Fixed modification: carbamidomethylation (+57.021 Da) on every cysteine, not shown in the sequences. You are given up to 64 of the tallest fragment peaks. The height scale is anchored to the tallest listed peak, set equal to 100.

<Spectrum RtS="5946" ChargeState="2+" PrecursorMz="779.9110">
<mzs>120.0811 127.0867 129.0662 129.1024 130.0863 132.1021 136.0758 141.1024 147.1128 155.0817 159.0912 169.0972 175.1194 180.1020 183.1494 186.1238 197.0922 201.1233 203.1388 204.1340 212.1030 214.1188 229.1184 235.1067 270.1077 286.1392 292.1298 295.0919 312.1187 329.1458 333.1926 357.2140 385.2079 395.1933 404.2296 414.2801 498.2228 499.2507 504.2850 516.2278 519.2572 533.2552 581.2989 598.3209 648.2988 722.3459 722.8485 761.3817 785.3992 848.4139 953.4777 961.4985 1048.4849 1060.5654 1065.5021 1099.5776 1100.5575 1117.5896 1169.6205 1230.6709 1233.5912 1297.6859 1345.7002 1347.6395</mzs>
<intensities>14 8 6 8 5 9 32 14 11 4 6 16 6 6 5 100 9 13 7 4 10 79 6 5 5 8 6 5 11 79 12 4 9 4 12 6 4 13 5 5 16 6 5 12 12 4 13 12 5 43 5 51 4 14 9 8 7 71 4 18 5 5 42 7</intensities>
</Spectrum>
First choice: NVDIGVISLEDAWK (confident, 99%)
Calculated monoisotopic mass: 1557.8039 Da
Error: +2.3 ppm
Explained intensity: 73%
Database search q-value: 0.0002
Neutral mass: 1557.807 Da
Stretches of unproven order: N1-V2
Identified fragments: y1 147.11, y2 333.19, y3 404.23, y4 519.26, y5 648.30, y6 761.38, y7 848.41, y8 961.50, y9 1060.57, y10 1117.59, y11 1230.67, y12 1345.70, b2 214.12, b3 329.15, b5 499.25, b6 598.32, y1-H2O 129.10, y1-NH3 130.09, y10-H2O 1099.58, y10-NH3 1100.56, b2-NH3 197.09, b3-NH3 312.12, b6-NH3 581.30, a2 186.12, IS internal 201.12, DI internal 229.12, DIG internal 286.14, GVIS internal 357.21, VDIG internal 385.21, immonium W 159.09

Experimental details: The origin of the sample is Methylocystis hydrogenophila. Experimental condition: strain: SC2; material: cells. The peptides come from proteins digested with trypsin. Source instrument: Q Exactive.